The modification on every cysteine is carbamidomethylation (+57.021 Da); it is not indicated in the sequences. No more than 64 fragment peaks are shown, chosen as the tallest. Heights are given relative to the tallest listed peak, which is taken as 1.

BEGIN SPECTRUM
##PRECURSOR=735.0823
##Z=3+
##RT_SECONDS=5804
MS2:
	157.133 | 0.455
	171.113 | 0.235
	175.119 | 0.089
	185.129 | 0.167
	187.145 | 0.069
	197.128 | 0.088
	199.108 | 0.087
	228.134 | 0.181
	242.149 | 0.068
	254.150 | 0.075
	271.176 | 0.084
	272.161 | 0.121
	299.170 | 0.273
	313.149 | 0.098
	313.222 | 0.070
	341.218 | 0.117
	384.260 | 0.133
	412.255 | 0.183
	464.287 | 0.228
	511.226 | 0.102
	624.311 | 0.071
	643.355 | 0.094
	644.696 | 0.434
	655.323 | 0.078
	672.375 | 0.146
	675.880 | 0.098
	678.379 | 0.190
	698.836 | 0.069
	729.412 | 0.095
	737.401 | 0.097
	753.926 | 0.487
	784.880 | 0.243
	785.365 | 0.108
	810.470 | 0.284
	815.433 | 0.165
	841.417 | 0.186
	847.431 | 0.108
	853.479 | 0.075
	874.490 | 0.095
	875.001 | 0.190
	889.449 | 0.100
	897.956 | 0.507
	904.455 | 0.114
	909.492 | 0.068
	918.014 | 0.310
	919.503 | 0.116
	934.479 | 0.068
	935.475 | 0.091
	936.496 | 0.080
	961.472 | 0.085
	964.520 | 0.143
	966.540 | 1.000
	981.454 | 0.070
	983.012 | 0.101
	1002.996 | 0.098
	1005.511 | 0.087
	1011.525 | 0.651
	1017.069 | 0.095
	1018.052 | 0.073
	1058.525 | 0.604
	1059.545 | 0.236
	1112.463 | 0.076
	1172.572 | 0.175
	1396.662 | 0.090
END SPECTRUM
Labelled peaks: 171.113 (b2) | 175.119 (y1) | 228.134 (int(GVA)) | 254.150 (b3-H2O) | 272.161 (b3) | 299.170 (int(QIG)) | 313.149 (int(PSQ)) | 644.696 (y18^3) | 675.880 (b13^2) | 678.379 (y19^3) | 729.412 (parent-NH3^3) | 753.926 (y14^2) | 810.470 (y15^2) | 853.479 (b9) | 874.490 (y16^2) | 909.492 (y17-NH3^2) | 918.014 (y17^2) | 966.540 (y18^2) | 1017.069 (y19^2)
Matches:
  GLTPSQIGVILRDSHGVAQVR	highly likely
PTMs: none
Elemental formula: C95H163N31O29
Precursor error: +0.8 ppm
Matched intensity: 38%
Protein match: Small ribosomal subunit protein uS15 (Rps13, P62301)
Location: 44-64
Species: Mus musculus
Precursor neutral mass: 2202.225 Da

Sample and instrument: The material is from Mus musculus. Recorded for this sample: material: retina; genotype: Pde6b rd10 homozygous; health: retinitis pigmentosa model; time: postnatal day 38; setting: dark rearing to postnatal day 28, then cyclic light rearing for 9 days; sex: male. The protease here was trypsin. The instrument was Q Exactive, and the fragmentation method was HCD.